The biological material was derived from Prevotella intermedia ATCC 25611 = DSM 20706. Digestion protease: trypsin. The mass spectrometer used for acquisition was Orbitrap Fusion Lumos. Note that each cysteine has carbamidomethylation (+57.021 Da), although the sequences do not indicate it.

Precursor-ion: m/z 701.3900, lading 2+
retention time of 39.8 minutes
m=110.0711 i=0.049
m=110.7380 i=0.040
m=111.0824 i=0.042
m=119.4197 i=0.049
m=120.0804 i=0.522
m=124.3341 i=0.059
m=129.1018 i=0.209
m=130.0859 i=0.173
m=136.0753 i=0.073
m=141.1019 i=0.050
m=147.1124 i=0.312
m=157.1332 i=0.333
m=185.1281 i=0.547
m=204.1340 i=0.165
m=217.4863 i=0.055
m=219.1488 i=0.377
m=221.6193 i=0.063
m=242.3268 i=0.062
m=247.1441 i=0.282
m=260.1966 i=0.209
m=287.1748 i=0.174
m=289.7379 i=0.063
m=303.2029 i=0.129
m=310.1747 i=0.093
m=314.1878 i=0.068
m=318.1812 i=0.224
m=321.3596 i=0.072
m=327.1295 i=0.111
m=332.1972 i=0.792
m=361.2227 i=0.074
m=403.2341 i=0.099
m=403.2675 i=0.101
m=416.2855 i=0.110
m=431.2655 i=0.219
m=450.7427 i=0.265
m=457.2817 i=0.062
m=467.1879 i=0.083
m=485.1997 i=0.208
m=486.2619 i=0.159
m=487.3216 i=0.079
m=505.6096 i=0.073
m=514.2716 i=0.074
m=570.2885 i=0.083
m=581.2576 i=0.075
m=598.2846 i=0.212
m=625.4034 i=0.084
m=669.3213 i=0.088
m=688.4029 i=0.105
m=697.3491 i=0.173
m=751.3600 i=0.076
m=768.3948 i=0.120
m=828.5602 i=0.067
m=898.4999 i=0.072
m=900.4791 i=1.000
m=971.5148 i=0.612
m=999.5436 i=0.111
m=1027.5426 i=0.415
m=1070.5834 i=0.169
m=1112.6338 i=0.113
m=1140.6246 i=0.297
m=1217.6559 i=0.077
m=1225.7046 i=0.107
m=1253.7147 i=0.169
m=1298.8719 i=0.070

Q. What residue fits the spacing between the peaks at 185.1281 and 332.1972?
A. Peak-to-peak difference 147.0691; matches phenylalanine (F), residue mass 147.0684.

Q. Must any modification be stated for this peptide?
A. No reportable modification.

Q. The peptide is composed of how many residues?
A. 14 residues.

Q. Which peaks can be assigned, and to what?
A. 147.1124 [y_1 +K], 204.1340 [y_2 +G], 303.2029 [y_3 +V], 416.2855 [y_4 +I], 487.3216 [y_5 +A], 688.4029 [y_7 +NS], 900.4791 [y_9 +PD], 450.7427 [y_9 2+], 971.5148 [y_10 +A], 486.2619 [y_10 2+], 1070.5834 [y_11 +V], 1217.6559 [y_12 +F], 185.1281 [b_2 +AI], 332.1972 [b_3 +F], 431.2655 [b_4 +V], 129.1018 [y_1-H2O], 130.0859 [y_1-NH3], 314.1878 [b_3-H2O], 157.1332 [a_2], 403.2675 [a_4], 219.1488 [int(FV-CO)], 247.1441 [int(FV)], 318.1812 [int(FVA)], 327.1295 [int(PDN)], 485.1997 [int(PDNSA)], 598.2846 [int(PDNSAI)], 120.0804 [immonium F]

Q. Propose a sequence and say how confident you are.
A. AIFVAPDNSAIVGK
Confidence in the match: 99%

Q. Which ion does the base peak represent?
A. The peak at m/z 900.4791 belongs to y_9, i.e. the last 9 residues (PDNSAIVGK), charge 1+.

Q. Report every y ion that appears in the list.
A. y1, y2, y3, y4, y5, y7, y9, y10, y11 and y12.

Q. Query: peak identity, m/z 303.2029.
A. The peak at m/z 303.2029 is assigned to y_3, which represents the last 3 residues (VGK), charge 1+.

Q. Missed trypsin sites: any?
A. Missed sites: 0.